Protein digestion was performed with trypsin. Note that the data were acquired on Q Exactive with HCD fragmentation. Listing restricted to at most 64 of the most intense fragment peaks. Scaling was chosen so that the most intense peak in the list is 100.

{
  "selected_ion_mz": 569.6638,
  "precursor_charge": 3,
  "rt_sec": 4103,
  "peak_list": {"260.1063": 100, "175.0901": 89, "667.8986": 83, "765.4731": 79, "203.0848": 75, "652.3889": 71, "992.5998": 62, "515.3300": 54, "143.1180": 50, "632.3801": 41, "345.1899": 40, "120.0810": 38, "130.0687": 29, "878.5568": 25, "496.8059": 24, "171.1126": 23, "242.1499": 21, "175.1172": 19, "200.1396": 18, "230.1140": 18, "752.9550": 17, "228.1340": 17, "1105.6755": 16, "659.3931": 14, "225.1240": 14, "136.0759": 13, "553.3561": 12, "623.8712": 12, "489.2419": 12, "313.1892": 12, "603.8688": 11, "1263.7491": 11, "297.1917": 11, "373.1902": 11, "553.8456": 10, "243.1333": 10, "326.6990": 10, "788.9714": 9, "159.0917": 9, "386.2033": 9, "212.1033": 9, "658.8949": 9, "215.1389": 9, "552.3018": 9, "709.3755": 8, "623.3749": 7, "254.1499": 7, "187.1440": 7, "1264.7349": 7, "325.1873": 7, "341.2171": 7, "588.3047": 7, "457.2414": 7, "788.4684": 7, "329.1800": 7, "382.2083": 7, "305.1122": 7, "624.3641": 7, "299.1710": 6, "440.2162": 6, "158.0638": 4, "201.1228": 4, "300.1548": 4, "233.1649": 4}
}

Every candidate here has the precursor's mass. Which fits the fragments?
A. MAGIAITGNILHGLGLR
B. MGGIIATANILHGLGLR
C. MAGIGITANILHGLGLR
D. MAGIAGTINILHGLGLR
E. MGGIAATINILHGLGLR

Choice D (MAGIAGTINILHGLGLR). Matching b and y ions: 16 for A, 9 for B, 14 for C, 18 for D and 12 for E.

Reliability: 99%
Marked peaks: 143.12: int(GI-CO); 171.11: int(GI); 175.09: a2; 175.12: y1; 187.14: int(TI-CO); 200.14: int(IN-CO); 203.08: b2; 212.10: int(AGT-H2O); 215.14: int(TI); 228.13: int(IN); 230.11: int(AGT); 242.15: int(AGI); 260.11: b3; 299.17: int(GIAG); 313.19: int(AGIA); 326.70: y6(2+); 329.18: int(TIN); 341.22: int(INI); 373.19: b4; 386.20: int(GTIN); 496.81: y9(2+); 515.33: y5; 603.87: y11(2+); 623.37: y12-H2O(2+); 623.87: y12-NH3(2+); 632.38: y12(2+); 652.39: y6; 658.89: y13-H2O(2+); 659.39: y13-H2O(2+) 13C; 667.90: y13(2+); 752.96: y15(2+); 765.47: y7; 788.47: y16(2+); 788.97: y16(2+) 13C; 878.56: y8; 992.60: y9; 1105.68: y10; 1263.75: y12